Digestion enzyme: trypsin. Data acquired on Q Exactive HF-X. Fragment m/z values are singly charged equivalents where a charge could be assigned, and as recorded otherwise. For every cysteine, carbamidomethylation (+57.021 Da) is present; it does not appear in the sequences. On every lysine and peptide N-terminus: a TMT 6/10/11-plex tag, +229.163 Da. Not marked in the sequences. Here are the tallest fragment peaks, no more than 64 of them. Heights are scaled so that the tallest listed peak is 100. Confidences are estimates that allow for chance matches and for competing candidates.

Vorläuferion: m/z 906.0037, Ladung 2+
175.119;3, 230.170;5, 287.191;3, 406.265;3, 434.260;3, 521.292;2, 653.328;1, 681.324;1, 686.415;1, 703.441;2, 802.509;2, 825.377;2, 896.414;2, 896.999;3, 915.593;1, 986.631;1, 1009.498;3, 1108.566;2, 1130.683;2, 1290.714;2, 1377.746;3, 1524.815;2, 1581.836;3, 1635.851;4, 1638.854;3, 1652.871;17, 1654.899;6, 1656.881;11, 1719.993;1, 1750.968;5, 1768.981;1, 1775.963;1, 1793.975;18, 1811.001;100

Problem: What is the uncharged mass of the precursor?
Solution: It comes to 1809.993 Da, via (m/z − 1.00728) × 2.

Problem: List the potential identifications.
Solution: GFSCGSAIVGGGKR
Certainty: very strong

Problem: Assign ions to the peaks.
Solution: 175.119 y1, 230.170 intact tag, 287.191 b1, 406.265 a2, 434.260 b2, 521.292 b3, 653.328 a4, 681.324 b4, 686.415 y5-NH3, 703.441 y5, 802.509 y6, 825.377 b6, 896.414 b7, 896.999 precursor-H2O++, 915.593 y7, 986.631 y8, 1009.498 b8, 1108.566 b9, 1130.683 y10, 1290.714 y11, 1377.746 y12, 1524.815 y13, 1811.001 precursor

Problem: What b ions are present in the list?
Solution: b1, b2, b3, b4, b6, b7, b8 and b9.

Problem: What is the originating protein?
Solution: Keratin, type II cytoskeletal 4 (KRT4, P19013), residues 14 to 27.

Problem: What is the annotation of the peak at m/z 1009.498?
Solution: m/z 1009.498 is identified as b8, representing the first 8 residues (GFSCGSAI), charge 1+.

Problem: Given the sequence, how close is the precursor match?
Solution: Theoretical m/z = 906.0035, thus error = +0.2 ppm.